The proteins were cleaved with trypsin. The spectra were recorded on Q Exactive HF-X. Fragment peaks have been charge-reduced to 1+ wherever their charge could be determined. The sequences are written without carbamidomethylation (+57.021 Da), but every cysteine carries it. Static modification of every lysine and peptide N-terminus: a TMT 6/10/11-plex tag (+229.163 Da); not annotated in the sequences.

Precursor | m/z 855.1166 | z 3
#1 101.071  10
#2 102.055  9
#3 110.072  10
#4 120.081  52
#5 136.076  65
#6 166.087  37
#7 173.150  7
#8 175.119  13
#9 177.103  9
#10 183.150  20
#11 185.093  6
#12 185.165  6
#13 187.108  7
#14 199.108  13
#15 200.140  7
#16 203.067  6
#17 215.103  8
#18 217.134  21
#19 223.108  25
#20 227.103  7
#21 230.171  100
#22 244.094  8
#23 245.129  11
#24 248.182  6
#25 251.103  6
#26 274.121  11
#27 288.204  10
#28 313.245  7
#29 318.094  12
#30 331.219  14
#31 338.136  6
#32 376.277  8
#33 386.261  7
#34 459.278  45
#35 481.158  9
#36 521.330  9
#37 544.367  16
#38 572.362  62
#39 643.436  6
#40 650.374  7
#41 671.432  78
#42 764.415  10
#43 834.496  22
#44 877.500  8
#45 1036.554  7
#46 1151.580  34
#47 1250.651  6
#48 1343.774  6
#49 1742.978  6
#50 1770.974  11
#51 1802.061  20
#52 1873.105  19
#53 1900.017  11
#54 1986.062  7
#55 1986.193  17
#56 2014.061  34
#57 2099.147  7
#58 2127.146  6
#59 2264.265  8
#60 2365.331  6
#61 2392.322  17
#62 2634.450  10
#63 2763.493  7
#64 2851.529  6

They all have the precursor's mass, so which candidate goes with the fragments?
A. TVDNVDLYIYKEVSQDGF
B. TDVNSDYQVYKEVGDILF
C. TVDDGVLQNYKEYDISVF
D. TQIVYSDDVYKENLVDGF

D.

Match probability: 0.99
Annotation: 101.071 Imm-Q | 102.055 Imm-E | 120.081 Imm-F | 136.076 Imm-Y | 166.087 y1+ | 187.108 internal-DV-CO | 203.067 internal-SD | 215.103 internal-DV | 223.108 y2+ | 230.171 whole tag | 244.094 internal-EN | 251.103 internal-YS | 318.094 internal-SDD | 331.219 b1+ | 338.136 y3+ | 459.278 b2+ | 481.158 internal-YSDD | 521.330 internal-YK | 544.367 a3+ | 572.362 b3+ | 643.436 a4+ | 650.374 internal-YKE | 671.432 b4+ | 764.415 internal-YKEN | 834.496 b5+ | 1036.554 b7+ | 1151.580 b8+ | 1250.651 b9+ | 1742.978 a11+ | 1770.974 b11+ | 1900.017 b12+ | 1986.062 a13+ | 2014.061 b13+ | 2099.147 a14+ | 2127.146 b14+